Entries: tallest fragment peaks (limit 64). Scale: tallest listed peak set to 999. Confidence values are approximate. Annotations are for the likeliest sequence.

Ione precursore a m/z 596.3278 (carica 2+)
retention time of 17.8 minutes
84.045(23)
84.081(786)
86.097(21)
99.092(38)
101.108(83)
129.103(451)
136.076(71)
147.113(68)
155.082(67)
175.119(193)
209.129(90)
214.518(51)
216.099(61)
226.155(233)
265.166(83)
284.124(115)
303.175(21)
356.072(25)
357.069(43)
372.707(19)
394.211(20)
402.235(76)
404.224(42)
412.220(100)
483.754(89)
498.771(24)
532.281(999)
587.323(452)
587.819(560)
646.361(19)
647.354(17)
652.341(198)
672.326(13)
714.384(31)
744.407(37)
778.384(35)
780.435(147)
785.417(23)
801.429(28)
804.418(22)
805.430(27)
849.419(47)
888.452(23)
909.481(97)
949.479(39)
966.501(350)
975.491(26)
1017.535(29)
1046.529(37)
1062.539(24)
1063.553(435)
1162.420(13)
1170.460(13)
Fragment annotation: {"y1+ +R": 175.12, "y2+ +Q": 303.18, "y3+ +T": 404.22, "y5+ +TF": 652.34, "y6+ +K": 780.44, "y7+ +E": 909.48, "y8+ +G": 966.50, "y8++": 483.75, "y9+ +P": 1063.55, "y9++": 532.28, "b2+ +KP": 226.16, "b4+ +GE": 412.22, "b9+": 1017.54, "y8-NH3+": 949.48, "y9-NH3+": 1046.53, "b2-NH3+": 209.13, "b3-H2O+": 265.17, "b4-H2O+": 394.21, "a1+": 101.11, "parent-H2O++": 587.32, "parent-NH3++": 587.82, "internal PG": 155.08, "internal PGE": 284.12, "imm(E-H2O)": 84.05, "imm(K-NH3)": 84.08}
Best match: KPGEKTFTQR, 0.99
Molecular formula: C52H86N16O16; Calculated monoisotopic mass: 1190.6408 Da; Share of listed intensity explained: 80%; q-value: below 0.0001; Neutral mass: 1190.641 Da

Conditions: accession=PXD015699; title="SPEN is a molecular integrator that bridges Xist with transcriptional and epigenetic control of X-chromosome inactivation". Organism(s): Mus musculus. Sample conditions: material: nuclear extract; extract: GFP-trap immunoprecipitate. The peptides come from proteins digested with trypsin. Fragmentation was carried out by HCD, with Q Exactive HF-X as the instrument.